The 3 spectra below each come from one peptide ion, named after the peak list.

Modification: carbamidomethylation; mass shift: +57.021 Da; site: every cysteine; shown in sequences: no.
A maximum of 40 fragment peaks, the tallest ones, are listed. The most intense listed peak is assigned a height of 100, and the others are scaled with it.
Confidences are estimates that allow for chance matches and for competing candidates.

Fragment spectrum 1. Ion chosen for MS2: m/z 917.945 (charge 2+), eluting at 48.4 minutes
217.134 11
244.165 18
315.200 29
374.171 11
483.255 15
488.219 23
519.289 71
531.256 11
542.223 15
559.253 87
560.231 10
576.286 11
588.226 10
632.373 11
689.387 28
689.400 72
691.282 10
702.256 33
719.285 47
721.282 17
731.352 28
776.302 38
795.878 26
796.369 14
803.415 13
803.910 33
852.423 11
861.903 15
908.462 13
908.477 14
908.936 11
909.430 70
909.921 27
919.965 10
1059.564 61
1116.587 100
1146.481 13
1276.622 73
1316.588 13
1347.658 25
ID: MLENACGPCIGIGFAPK
Match confidence: 99%
Close rivals: none close
Peak assignments:
* 244.165 = y2
* 315.200 = y3
* 519.289 = y5
* 632.373 = y6
* 689.400 = y7
* 1059.564 = y10
* 1116.587 = y11
* 1276.622 = y12
* 1347.658 = y13
* 731.352 = y14 2+
* 795.878 = y15 2+
* 852.423 = y16 2+
* 374.171 = b3
* 488.219 = b4
* 559.253 = b5
* 719.285 = b6
* 776.302 = b7
* 1146.481 = b10
* 1316.588 = b12
* 542.223 = b5-NH3
* 702.256 = b6-NH3
* 217.134 = a2
* 531.256 = a5
* 908.936 = precursor-H2O 2+
* 909.430 = precursor-NH3 2+

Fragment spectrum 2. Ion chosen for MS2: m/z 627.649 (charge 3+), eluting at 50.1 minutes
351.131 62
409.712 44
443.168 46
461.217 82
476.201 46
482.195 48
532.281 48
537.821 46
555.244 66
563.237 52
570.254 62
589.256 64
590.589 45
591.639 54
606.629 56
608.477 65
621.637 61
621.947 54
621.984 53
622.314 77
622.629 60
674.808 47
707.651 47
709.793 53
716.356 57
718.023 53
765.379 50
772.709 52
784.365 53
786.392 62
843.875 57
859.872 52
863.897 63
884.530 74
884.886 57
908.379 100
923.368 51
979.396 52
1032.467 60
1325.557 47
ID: KIVIVDFSATWCGPCK
Match confidence: 90%
Close rivals: none close
Peak assignments:
* 461.217 = y4
* 908.379 = y7
* 979.396 = y8
* 537.821 = b10 2+
* 884.530 = b8-H2O
* 621.637 = precursor-H2O 3+
* 621.984 = precursor-NH3 3+
* 622.314 = precursor-NH3 3+ iso1

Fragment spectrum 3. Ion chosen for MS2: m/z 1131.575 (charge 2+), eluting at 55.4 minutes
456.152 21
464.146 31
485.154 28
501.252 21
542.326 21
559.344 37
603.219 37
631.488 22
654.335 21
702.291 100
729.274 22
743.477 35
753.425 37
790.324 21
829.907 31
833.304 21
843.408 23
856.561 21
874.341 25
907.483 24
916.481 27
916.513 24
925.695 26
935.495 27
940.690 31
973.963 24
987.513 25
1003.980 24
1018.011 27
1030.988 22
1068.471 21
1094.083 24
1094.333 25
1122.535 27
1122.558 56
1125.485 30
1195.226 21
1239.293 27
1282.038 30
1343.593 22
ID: TQDEEVGDGTTSSVILAGELLK
Match confidence: 90%
Close rivals: none close
Peak assignments:
* 559.344 = y5
* 743.477 = y7
* 856.561 = y8
* 603.219 = b5
* 702.291 = b6
* 874.341 = b8
* 542.326 = y5-NH3
* 1122.558 = precursor-H2O 2+

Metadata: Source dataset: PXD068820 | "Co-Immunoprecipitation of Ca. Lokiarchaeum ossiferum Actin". Organism(s): Candidatus Lokiarchaeum ossiferum. Recorded for this sample: material: formaldehyde-crosslinked cell lysate; treatment: IgG beads (control); extract: immunoprecipitation, on-bead digest. Proteolysis: trypsin. Acquired on timsTOF HT.